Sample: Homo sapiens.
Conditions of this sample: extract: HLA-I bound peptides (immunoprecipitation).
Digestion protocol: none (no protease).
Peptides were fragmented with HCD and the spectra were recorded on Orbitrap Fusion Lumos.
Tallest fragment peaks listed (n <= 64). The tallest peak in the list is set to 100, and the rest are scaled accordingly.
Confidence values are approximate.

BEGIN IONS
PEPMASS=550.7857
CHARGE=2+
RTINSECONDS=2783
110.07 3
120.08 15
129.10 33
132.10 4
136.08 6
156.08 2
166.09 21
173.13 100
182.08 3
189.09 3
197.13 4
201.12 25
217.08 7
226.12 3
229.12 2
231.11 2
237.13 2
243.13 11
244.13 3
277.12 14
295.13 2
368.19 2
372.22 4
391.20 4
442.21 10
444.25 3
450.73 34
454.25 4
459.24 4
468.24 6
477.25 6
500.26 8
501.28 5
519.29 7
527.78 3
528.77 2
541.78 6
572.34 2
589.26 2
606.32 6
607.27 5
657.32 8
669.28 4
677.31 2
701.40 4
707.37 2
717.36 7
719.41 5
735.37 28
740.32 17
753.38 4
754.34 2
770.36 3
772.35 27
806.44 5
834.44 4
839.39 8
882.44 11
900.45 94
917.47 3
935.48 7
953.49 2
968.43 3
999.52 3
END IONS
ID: TVKDKFSEF (0.99)
Mods: none
Formula: C51H77N11O16
Theoretical neutral mass: 1099.5550 Da
Precursor error: +1.7 ppm
Cleavages seen: 8 of 8
Protein: Apolipoprotein C-III (APOC3, P02656)
Position in protein: 76-84
Protein's organism: Homo sapiens
Residues the ladder does not order: none
Annotation: 120.08 is immonium F, 166.09 is y1, 173.13 is a2, 189.09 is int(SE-28), 201.12 is b2, 217.08 is int(SE), 244.13 is int(KD), 277.12 is y2-18, 295.13 is y2, 372.22 is int(KDK), 391.20 is int(DKF), 442.21 is y7-17^2, 444.25 is b4, 450.73 is y7^2, 459.24 is b8-18^2, 468.24 is b8^2, 500.26 is y8^2, 519.29 is int(KDKF), 541.78 is precursor-18^2, 572.34 is b5, 657.32 is y5, 701.40 is b6-18, 719.41 is b6, 754.34 is y6-18, 772.35 is y6, 806.44 is b7, 882.44 is y7-18, 900.45 is y7, 917.47 is b8-18, 935.48 is b8, 999.52 is y8